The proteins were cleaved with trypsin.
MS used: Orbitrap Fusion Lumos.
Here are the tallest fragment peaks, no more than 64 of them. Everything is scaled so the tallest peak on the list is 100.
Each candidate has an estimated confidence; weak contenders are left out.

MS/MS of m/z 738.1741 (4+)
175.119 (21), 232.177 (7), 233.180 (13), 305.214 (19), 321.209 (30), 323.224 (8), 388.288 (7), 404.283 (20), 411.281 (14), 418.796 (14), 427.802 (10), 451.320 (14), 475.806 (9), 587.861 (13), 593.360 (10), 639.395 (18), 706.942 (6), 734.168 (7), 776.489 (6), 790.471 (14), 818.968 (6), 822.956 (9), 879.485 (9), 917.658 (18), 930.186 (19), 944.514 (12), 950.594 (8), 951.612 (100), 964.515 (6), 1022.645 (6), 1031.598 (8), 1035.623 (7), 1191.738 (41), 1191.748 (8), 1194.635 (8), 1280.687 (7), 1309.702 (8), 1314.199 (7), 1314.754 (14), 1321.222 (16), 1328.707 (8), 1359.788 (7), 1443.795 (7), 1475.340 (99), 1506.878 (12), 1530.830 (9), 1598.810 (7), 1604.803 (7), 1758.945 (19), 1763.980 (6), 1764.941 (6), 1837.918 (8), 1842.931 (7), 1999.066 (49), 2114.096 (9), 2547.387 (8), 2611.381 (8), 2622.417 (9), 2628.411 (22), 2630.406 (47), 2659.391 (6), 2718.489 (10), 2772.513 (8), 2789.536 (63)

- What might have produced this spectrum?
  (+304.21)-VK(+304.21)N(+0.98)AYEESLDQLETLK(+304.21)R, 99%

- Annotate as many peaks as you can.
  175.119: y(1)
305.214: intact tag
404.283: b(1)
411.281: y(4) 2+
418.796: b(2) 2+
475.806: y(5) 2+
587.861: y(7)-NH3 2+
593.360: b(5) 2+
776.489: int. ETLK(+304.21)
950.594: y(5)
951.612: b(3)
964.515: y(13) 2+
1022.645: b(4)
1191.738: y(7)
1314.754: b(6)
1443.795: b(7)
1475.340: parent 2+
1506.878: y(10)
1530.830: b(8)
1758.945: b(10)
1999.066: y(14)
2114.096: y(15)

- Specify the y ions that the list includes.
  y1, y4, y5, y7, y10, y13, y14 and y15.

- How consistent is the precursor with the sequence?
  The error is +1.1 ppm relative to the theoretical m/z of 738.1733.

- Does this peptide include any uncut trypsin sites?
  Missed cleavage count: 2; located after K2 and K16.

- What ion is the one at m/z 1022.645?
  m/z 1022.645 is identified as b(4), representing the first 4 residues (VKNA), charge 1+.